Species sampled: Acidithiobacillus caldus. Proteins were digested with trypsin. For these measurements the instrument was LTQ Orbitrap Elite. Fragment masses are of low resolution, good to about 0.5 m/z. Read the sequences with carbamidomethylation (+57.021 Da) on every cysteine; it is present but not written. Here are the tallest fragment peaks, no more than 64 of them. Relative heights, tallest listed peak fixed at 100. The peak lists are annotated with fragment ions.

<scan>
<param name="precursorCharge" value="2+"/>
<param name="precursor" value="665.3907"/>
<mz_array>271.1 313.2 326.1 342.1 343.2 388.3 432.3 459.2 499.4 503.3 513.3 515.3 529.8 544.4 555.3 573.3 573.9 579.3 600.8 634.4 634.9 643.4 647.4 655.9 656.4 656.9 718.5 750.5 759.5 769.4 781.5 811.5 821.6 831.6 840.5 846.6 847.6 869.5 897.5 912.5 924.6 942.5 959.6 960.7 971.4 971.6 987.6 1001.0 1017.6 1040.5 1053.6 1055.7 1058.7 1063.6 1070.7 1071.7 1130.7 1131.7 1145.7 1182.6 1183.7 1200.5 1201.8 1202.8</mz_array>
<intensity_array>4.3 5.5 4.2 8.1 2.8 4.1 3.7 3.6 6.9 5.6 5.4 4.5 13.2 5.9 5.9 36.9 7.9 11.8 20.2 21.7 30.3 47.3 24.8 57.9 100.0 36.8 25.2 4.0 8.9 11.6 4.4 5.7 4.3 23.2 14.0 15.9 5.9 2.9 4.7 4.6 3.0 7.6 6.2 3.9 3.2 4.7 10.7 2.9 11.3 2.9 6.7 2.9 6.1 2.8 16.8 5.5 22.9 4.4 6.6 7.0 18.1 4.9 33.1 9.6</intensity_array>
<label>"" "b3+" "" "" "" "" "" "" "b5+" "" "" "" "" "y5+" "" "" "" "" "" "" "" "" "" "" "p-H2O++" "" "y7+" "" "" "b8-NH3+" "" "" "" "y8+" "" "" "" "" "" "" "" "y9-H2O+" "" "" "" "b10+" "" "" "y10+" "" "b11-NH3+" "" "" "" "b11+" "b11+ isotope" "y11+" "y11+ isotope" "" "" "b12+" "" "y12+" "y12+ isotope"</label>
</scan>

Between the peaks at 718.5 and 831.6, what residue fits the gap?
Observed difference: 113.1. Matching residue: leucine or isoleucine (L/I). Residue mass: 113.1.

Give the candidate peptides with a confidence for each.
KALGELSSGQVLK
Reliability: 99%
Other candidates: none found